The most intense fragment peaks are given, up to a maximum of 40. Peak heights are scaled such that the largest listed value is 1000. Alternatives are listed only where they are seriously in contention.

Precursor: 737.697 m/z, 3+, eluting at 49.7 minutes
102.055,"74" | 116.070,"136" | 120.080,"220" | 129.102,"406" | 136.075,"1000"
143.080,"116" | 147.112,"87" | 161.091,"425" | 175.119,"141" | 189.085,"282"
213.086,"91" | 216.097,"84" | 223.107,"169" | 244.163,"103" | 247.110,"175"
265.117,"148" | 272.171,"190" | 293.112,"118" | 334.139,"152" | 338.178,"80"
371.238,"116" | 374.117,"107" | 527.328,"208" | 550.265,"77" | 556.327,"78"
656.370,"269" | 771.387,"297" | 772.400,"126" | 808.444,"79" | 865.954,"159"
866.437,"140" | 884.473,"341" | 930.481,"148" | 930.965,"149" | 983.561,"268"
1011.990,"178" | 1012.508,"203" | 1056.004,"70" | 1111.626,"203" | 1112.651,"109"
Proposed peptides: {"TSYEDEEFVKVLDEGVVPR": 0.99}
Modifications: none
Elemental formula: C98H151N23O35
Theoretical neutral mass: 2210.0743 Da
Backbone bonds with an ion: 13 of 18
Ions assigned:
102.055,"74" imm. E | 116.070,"136" none | 120.080,"220" imm. F | 129.102,"406" none | 136.075,"1000" imm. Y
143.080,"116" none | 147.112,"87" none | 161.091,"425" a2 | 175.119,"141" y1 | 189.085,"282" b2
213.086,"91" none | 216.097,"84" none | 223.107,"169" none | 244.163,"103" none | 247.110,"175" none
265.117,"148" internal YE-CO | 272.171,"190" y2 | 293.112,"118" internal YE | 334.139,"152" b3-H2O | 338.178,"80" none
371.238,"116" y3 | 374.117,"107" internal EDE | 527.328,"208" y5 | 550.265,"77" none | 556.327,"78" y10^2
656.370,"269" y6 | 771.387,"297" y7 | 772.400,"126" none | 808.444,"79" y14^2 | 865.954,"159" y15^2
866.437,"140" none | 884.473,"341" y8 | 930.481,"148" y16^2 | 930.965,"149" none | 983.561,"268" y9
1011.990,"178" y17^2 | 1012.508,"203" none | 1056.004,"70" none | 1111.626,"203" y10 | 1112.651,"109" none

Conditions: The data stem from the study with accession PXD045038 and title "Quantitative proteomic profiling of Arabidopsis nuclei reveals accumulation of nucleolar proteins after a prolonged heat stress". The sample was prepared from Arabidopsis thaliana. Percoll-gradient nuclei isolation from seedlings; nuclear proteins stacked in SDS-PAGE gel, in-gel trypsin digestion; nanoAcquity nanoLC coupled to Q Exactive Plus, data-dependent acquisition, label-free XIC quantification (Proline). Conditions of this sample: strain: Col-0; material: seedling nuclei; time: 15-day-old seedlings; medium: MS medium with 1% sucrose; extract: nuclear protein extract. Digest: trypsin. Instrument for these spectra: Q Exactive Plus.